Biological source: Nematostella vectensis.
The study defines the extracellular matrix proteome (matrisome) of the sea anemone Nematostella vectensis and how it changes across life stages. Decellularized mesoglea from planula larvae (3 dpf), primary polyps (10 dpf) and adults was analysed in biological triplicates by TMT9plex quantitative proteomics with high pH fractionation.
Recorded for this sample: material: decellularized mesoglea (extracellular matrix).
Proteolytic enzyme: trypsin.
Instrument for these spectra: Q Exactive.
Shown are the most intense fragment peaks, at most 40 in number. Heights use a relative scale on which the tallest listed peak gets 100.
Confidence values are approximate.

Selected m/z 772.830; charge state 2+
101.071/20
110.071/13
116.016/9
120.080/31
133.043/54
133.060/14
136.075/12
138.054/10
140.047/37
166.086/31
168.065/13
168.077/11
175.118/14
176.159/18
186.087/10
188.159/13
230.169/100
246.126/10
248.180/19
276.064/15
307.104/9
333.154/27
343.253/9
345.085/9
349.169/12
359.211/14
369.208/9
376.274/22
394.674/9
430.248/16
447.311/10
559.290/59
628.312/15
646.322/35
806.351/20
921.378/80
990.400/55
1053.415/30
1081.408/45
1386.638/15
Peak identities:
166.09 y1
359.21 b1
430.25 b2
559.29 b3
646.32 b4
806.35 b5
921.38 b6
1081.41 b7
333.15 y3-H2O
628.31 b4-H2O
1053.42 a7
101.07 immonium Q
120.08 immonium F
133.04 immonium C(cam)
230.17 intact tag
Suggested sequence: [TMT6plex]-EAESC[Carbamidomethyl]DC[Carbamidomethyl]IQGF (0.50); else [TMT6plex]-EAESC[Carbamidomethyl]DC[Carbamidomethyl]LQGF (0.50)
Observed mass: 1543.645 Da